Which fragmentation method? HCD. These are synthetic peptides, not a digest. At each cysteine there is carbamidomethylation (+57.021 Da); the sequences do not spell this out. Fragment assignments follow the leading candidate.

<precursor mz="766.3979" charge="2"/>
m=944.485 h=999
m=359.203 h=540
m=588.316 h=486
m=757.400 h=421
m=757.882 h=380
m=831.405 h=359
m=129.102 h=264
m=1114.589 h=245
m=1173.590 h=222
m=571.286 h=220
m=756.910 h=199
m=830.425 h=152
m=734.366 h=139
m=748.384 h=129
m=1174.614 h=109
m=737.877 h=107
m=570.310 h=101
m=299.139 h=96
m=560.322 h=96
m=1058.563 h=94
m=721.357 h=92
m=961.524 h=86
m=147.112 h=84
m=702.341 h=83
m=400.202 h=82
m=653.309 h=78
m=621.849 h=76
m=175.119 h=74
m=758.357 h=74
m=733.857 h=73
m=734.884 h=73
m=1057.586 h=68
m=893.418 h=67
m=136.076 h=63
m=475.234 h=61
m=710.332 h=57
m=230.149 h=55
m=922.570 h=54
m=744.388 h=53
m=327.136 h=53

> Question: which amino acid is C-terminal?
It is arginine (R).

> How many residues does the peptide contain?
The peptide has 14 residues.

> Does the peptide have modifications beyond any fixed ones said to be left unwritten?
No.

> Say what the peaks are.
175.12: y1 +R, 359.20: y3 +PS, 571.29: y5 +PD, 944.49: y8 +PLY, 1057.59: y9 +L, 1114.59: y10 +G, 621.85: y11^2+ +K, 475.23: b5, 588.32: b6 +L, 961.52: b9 +PLY, 1058.56: b10 +P, 1173.59: b11 +D, 400.20: b4-H2O, 570.31: b6-H2O, 560.32: a6, 757.40: precursor-H2O^2+, 757.88: precursor-NH3^2+, 230.15: int TK, 136.08: immonium Y

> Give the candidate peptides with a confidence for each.
MGTKGLPLYPDPSR
Estimated probability: 0.99
Competing matches: none in contention

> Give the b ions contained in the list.
b5, b6, b9, b10 and b11.

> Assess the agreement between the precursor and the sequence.
The expected m/z is 766.4005, making the error -3.4 ppm.

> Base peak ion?
m/z 944.485 is identified as y8, representing the last 8 residues (PLYPDPSR), charge 1+.